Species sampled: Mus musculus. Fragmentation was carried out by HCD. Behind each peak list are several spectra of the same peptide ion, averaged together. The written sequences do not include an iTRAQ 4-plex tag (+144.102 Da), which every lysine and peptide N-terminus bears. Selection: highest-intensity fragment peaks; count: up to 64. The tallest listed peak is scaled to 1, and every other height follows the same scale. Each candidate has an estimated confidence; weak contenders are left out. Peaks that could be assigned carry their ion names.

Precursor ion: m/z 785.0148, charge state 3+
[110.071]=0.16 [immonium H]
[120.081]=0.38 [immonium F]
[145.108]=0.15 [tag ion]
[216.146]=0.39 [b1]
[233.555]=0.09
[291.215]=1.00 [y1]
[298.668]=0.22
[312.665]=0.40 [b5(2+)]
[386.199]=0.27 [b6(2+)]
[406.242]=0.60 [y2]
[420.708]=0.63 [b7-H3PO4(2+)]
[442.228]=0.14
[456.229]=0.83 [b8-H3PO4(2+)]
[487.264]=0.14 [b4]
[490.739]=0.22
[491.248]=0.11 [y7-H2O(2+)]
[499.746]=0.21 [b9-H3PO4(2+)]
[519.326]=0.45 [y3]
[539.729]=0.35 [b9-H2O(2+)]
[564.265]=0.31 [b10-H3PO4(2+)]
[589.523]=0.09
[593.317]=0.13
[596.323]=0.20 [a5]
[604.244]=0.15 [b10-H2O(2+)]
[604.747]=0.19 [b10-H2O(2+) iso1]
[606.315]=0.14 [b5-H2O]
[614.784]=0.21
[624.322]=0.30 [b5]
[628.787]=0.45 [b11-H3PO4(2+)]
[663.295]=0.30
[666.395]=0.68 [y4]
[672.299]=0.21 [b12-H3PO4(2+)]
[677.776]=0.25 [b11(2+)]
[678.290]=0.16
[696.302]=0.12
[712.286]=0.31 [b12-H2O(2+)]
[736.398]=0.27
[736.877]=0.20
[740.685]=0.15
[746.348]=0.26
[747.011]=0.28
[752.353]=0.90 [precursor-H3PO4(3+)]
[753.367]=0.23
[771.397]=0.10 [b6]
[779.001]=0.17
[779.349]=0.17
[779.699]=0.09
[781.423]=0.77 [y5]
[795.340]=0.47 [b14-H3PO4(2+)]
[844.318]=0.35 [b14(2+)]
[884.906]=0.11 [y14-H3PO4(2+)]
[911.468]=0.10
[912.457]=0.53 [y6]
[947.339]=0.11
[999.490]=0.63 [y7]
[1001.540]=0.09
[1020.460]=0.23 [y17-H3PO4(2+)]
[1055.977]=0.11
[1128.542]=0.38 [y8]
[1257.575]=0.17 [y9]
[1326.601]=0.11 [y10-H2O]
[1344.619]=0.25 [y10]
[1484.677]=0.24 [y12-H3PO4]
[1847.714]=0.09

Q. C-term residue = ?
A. K, lysine.

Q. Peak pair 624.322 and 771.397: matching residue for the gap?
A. Observed difference: 147.075. Matching residue: phenylalanine (F). Residue mass: 147.068.

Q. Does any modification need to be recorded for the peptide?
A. Yes, it is modified: phosphorylation on S7.

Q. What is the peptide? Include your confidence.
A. APSSHFS[Phospho]ASEESMDFLDK
Estimated probability: 99%
Close rivals: none

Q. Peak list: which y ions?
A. y1, y2, y3, y4, y5, y6, y7, y8, y9 and y10.

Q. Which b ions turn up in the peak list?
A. b1, b4, b5, b6, b11 and b14.